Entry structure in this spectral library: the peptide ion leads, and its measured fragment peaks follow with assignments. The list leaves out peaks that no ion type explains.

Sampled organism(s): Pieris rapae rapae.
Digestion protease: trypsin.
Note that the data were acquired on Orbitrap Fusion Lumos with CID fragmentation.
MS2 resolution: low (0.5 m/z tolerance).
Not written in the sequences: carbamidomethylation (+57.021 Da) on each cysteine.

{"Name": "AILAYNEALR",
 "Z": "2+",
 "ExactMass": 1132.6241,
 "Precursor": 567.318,
 "x": [185.1, 288.1, 298.1, 341.2, 369.2, 475.3, 488.3, 532.0, 602.1, 603.2, 765.3, 766.3, 836.2, 837.4, 949.4, 950.4],
 "RelativeIntensity": [105, 182, 190, 96, 253, 999, 64, 237, 201, 102, 545, 173, 420, 221, 485, 281],
 "ion": ["b2", "y2", "b3", "a4 or y3-H2O", "b4", "y8^2", "y4", "y9^2 or b5", "y5", "y5 isotope", "y6", "y6 isotope", "y7", "y7 isotope", "y8", "y8 isotope"]}
Posterior probability: 99%

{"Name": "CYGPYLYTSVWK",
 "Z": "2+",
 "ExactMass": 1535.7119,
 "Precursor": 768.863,
 "x": [296.0, 324.0, 333.2, 381.1, 382.0, 432.1, 519.2, 607.3, 620.2, 621.2, 641.1, 688.7, 726.3, 754.2, 755.2, 759.9, 783.2, 784.3, 896.4, 897.4, 917.3, 1000.5, 1156.5, 1157.5, 1204.5, 1205.3, 1213.5, 1214.4],
 "RelativeIntensity": [359, 232, 64, 319, 51, 62, 107, 170, 261, 75, 66, 59, 56, 210, 87, 655, 519, 179, 302, 145, 98, 56, 492, 284, 49, 47, 999, 779],
 "ion": ["a2", "b2", "y2", "b3", "b3 isotope", "y3", "y4", "y10^2", "y5", "y5 isotope", "b5", "y11^2", "a6", "b6", "b6 isotope", "parent-H2O^2", "y6", "y6 isotope", "y7", "y7 isotope", "b7", "b8-H2O", "y9", "y9 isotope", "b10", "b10 isotope", "y10", "y10 isotope"]}
Posterior probability: 99%

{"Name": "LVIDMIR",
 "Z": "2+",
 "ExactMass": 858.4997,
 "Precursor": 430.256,
 "x": [175.1, 185.2, 213.1, 288.1, 324.2, 326.2, 419.2, 534.2, 535.1, 647.2, 648.2, 685.4],
 "RelativeIntensity": [12, 270, 417, 14, 52, 44, 26, 142, 33, 999, 280, 16],
 "ion": ["y1", "a2", "b2", "y2", "y5^2", "b3", "y3", "y4", "y4 isotope", "y5", "y5 isotope", "b6"]}
Posterior probability: 99%